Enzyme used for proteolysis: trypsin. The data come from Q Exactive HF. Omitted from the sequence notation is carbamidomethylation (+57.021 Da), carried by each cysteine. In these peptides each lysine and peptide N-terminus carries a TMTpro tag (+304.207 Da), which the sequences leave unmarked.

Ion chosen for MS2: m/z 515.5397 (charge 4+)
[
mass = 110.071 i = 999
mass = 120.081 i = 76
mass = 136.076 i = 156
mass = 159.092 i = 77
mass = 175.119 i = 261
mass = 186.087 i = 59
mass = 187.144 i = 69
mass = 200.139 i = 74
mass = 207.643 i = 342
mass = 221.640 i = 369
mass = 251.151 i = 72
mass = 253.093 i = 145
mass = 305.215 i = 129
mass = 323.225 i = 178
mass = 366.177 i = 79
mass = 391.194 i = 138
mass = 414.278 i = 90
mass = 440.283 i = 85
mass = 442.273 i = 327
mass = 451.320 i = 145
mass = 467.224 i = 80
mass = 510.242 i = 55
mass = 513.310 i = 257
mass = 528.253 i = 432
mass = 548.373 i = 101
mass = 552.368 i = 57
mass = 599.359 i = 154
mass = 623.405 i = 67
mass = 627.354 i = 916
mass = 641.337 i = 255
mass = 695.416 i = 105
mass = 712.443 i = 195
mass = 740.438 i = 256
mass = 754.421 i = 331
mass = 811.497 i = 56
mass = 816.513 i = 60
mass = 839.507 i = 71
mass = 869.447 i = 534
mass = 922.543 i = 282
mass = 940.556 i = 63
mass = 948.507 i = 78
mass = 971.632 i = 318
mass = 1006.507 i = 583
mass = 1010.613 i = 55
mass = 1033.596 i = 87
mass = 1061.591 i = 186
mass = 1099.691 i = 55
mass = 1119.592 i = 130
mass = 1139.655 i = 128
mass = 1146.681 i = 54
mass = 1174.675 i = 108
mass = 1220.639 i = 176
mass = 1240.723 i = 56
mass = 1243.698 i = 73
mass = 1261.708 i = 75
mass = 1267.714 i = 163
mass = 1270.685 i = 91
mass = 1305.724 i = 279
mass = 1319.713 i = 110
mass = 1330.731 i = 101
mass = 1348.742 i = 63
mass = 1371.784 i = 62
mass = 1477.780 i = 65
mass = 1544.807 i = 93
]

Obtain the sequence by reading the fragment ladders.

The precursor ion at m/z 515.5397 carries charge 4+, so its neutral mass is 2058.130 Da.

The y ions, taken from the C-terminus, build up from water plus a proton (19.018):
y1 175.119: +156.101 = R
y3 391.194: +216.075 = a gap that fits D + T, or E + S (order open)
y4 528.253: +137.059 = H
y5 641.337: +113.084 = L/I
y6 754.421: +113.084 = L/I
y7 869.447: +115.026 = D
y8 1006.507: +137.060 = H
y9 1119.592: +113.085 = L/I
y10 1220.639: +101.047 = T
y11 1319.713: +99.074 = V
The last y ion falls 739.42 short of MH+, which corresponds to a gap, left open

b ladder from the N-terminus, baseline proton = 1.007:
b1 442.273: +441.266 = H with the terminal +304.21
b2 513.310: +71.037 = A
b3 627.354: +114.044 = N
b4 740.438: +113.084 = L/I
b5 839.507: +99.069 = V
b6 940.556: +101.049 = T
b ion 1305.724: +365.168 = a gap, left open

That gives HANLVTLHDLLH<216.075>R; these steps do not settle the rest. Mass does not tell L from I, so L stands for either.

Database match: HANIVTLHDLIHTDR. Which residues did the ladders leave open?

TD weighs 216.075, for the gap of 216.075.
Calculated mass 2058.130 Da; observed 2058.130 Da.

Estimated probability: 0.99
Fragment matches:
175.12: y(1)
391.19: y(3)
528.25: y(4)
641.34: y(5)
754.42: y(6)
869.45: y(7)
1006.51: y(8)
1119.59: y(9)
1220.64: y(10)
1319.71: y(11)
442.27: b(1)
221.64: b(1)²⁺
513.31: b(2)
627.35: b(3)
740.44: b(4)
839.51: b(5)
940.56: b(6)
1305.72: b(9)
510.24: y(4)-H2O
922.54: b(6)-H2O
414.28: a(1)
599.36: a(3)
712.44: a(4)
186.09: int. AN
251.15: int. LH
253.09: int. HD
366.18: int. LHD
467.22: int. TLHD
110.07: immonium H
305.22: tag ion